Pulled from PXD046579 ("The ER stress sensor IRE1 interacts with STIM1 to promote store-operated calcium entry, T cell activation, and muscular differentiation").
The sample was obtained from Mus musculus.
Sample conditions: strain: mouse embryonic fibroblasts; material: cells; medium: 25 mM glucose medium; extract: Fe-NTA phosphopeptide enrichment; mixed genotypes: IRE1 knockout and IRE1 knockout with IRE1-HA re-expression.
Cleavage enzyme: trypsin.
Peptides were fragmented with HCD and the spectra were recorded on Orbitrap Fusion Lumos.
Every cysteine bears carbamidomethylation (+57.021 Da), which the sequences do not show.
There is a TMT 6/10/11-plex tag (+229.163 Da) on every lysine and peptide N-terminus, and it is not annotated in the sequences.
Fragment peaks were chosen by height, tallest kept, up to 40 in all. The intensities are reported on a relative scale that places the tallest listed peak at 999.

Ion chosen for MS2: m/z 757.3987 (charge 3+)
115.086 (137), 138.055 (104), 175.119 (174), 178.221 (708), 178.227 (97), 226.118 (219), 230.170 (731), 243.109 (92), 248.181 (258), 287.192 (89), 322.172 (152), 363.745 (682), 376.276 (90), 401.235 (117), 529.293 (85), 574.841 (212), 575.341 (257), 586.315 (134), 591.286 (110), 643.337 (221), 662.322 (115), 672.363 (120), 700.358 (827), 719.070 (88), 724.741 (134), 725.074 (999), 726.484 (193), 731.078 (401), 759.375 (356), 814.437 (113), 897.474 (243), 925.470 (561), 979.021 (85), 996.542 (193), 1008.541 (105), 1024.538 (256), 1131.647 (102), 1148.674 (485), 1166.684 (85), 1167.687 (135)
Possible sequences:
#1 GNAGGGGPQVPQQS(ph)PPKR	near certain
PTMs: phosphorylation on S14
Mass error: +0.4 ppm
Bond coverage: 10 of 17
Protein's organism: Mus musculus
Measured neutral mass: 2269.174 Da
Stretches of unproven order: A3-G4, P8-Q9, P11-S14, P15-K17
Fragment ions:
mz,ion
175.119,y1+
226.118,int. PQ
230.170,whole tag
243.109,int. NAG
287.192,b1+
363.745,y4++
401.235,b2+
529.293,b4+
574.841,y8-H3PO4++
575.341,y8-H3PO4++ 13C
586.315,b5+
643.337,b6+
672.363,a7+
700.358,b7+
724.741,parent-H3PO4+++
726.484,y4+
814.437,y12++
897.474,a9+
925.470,b9+
996.542,a10+
1024.538,b10+
1148.674,y8-H3PO4+